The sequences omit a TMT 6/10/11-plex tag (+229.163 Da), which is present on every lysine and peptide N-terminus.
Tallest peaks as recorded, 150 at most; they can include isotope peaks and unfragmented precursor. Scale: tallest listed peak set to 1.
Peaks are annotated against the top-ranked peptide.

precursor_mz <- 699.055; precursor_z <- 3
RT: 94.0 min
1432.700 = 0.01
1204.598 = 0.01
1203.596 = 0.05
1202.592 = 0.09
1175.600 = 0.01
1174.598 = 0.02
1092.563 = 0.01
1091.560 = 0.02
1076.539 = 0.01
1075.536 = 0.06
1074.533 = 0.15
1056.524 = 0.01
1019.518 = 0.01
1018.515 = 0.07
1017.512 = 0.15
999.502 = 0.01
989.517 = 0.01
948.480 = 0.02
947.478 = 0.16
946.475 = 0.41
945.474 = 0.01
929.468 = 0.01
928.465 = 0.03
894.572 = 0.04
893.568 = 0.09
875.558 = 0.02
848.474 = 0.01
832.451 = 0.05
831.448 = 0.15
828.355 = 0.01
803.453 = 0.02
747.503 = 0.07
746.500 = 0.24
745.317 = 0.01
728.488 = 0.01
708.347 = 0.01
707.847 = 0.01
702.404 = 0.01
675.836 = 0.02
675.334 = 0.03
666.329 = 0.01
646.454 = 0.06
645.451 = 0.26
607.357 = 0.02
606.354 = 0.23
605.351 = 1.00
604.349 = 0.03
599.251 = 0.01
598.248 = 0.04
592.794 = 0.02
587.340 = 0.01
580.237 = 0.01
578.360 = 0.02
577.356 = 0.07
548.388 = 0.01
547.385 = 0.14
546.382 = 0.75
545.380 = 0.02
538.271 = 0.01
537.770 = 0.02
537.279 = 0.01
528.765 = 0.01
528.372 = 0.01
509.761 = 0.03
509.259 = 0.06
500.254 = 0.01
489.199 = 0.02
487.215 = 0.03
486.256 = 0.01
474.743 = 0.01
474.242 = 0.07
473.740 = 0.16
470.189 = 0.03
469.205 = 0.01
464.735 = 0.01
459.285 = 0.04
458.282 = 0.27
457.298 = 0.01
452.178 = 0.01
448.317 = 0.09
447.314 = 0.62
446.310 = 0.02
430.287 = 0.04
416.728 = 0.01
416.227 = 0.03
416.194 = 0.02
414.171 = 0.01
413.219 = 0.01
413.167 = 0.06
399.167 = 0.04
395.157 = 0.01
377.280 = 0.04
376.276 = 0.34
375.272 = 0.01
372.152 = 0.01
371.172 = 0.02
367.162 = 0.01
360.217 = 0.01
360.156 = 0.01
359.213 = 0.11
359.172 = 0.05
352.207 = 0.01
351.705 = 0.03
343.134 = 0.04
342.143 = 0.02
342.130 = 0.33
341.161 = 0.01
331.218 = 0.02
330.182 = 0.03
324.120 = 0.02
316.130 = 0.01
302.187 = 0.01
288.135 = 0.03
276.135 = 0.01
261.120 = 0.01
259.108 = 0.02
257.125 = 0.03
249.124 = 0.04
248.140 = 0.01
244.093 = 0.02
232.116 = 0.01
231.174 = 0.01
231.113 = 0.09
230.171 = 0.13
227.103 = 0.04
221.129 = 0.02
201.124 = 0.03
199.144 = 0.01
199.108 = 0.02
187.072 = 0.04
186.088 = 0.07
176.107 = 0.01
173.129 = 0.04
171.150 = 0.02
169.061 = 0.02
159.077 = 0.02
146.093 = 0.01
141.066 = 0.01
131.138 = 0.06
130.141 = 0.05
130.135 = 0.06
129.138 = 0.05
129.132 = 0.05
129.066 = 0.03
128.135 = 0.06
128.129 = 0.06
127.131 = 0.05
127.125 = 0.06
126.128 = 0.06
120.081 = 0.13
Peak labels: 120.08 is Imm-F, 126.13 is tag reporter, 127.13 is tag reporter, 127.13 is tag reporter, 128.13 is tag reporter, 128.14 is tag reporter, 129.07 is AG internal, 129.13 is tag reporter, 129.14 is tag reporter, 130.14 is tag reporter, 130.14 is tag reporter, 131.14 is tag reporter, 159.08 is DA-CO internal, 171.15 is VV-CO internal, 173.13 is TV-CO internal, 186.09 is GQ internal, 187.07 is DA internal, 199.11 is PE-CO internal, 199.14 is VV internal, 201.12 is TV internal, 221.13 is FT-CO internal, 227.10 is PE internal, 230.17 is intact tag, 231.11 is FT-H2O internal, 231.17 is intact tag 13C, 232.12 is FT-H2O internal 13C, 244.09 is DAG internal, 248.14 is QF-CO internal, 249.12 is FT internal, 257.13 is AGQ internal, 276.14 is QF internal, 324.12 is PED-H2O internal, 331.22 is a1, 342.13 is PED internal, 343.13 is PED internal 13C, 359.21 is b1, 360.22 is b1 13C, 372.15 is DAGQ internal, 376.28 is y1, 377.28 is y1 13C, 413.17 is PEDA internal, 414.17 is PEDA internal 13C, 430.29 is a2, 447.31 is y2, 448.32 is y2 13C, 458.28 is b2, 459.29 is b2 13C, 470.19 is PEDAG internal, 489.20 is FPED internal, 528.37 is y3-H2O, 546.38 is y3, 547.39 is y3 13C, 548.39 is y3 13C2, 577.36 is a3, 578.36 is a3 13C, 587.34 is b3-H2O, 598.25 is PEDAGQ internal, 599.25 is PEDAGQ internal 13C, 605.35 is b3, 606.35 is b3 13C, 607.36 is b3 13C2, 645.45 is y4, 646.45 is y4 13C, 702.40 is b4, 728.49 is y5-H2O, 746.50 is y5, 747.50 is y5 13C, 803.45 is a5, 831.45 is b5, 832.45 is b5 13C, 875.56 is y6-H2O, 893.57 is y6, 894.57 is y6 13C, 928.47 is b6-H2O, 929.47 is b6-H2O 13C, 946.48 is b6, 947.48 is b6 13C, 948.48 is b6 13C2, 989.52 is a7, 999.50 is b7-H2O, 1017.51 is b7, 1018.52 is b7 13C, 1019.52 is b7 13C2, 1056.52 is b8-H2O, 1074.53 is b8, 1075.54 is b8 13C, 1076.54 is b8 13C2, 1174.60 is a9, 1175.60 is a9 13C, 1202.59 is b9, 1203.60 is b9 13C, 1204.60 is b9 13C2, 1432.70 is b11-H2O
Ranking: {"EVFPEDAGQFTVVAK": "confident"}
Intensity explained: 87%
Cleavages seen: 14 of 14
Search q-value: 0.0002
From protein: Titin (sls, Q9I7U4)
Protein positions: 16563-16577
Taxon: Drosophila melanogaster
Observed mass: 2094.143 Da

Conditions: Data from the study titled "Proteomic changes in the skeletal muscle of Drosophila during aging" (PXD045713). Derived from Drosophila melanogaster. The sample: run type: fraction series; strain: w1118; material: thorax (skeletal muscle), male; mixed conditions: age 1 week and 8 weeks; fraction: 15. Digestion was done with trypsin. Spectra from Orbitrap Fusion, fragmentation method HCD.